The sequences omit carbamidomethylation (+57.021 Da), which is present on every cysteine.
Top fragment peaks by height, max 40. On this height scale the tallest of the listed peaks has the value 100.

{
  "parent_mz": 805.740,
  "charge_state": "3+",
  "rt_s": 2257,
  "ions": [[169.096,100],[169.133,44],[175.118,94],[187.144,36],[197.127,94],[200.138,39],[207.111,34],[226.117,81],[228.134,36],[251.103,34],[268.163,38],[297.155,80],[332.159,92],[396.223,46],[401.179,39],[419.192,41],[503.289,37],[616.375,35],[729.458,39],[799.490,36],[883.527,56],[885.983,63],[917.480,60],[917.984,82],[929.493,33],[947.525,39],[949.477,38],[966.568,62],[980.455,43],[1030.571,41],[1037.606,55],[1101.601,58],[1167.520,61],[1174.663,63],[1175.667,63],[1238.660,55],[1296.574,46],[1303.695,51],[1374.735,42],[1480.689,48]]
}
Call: VPAYSPQAVAEHAM(ox)AM(ox)ILTLNR (confidence 0.90)
PTMs: oxidation on M14 and oxidation on M16; Chemical formula: C105H171N29O32S2; Calculated monoisotopic mass: 2414.2086 Da; Intensity explained: 48%; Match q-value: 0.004; Organism: Flavobacterium johnsoniae; Precursor neutral mass: 2414.198 Da
Fragment assignments:
- 169.133: a2
- 175.118: y1
- 197.127: b2
- 268.163: b3
- 297.155: int PQA
- 332.159: int PAY
- 396.223: int PQAV
- 419.192: int PAYS
- 503.289: y4
- 616.375: y5
- 729.458: y6
- 883.527: y8-CH4SO
- 917.480: y17-CH4SO^2
- 917.984: y17-CH4SO^2+i
- 947.525: y8
- 949.477: y17^2
- 1101.601: y10-CH4SO
- 1238.660: y11-CH4SO

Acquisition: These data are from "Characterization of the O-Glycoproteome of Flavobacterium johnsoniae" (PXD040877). The sample material stems from Flavobacterium johnsoniae UW101. The enzyme used for digestion was trypsin. Spectra from Orbitrap Fusion Lumos.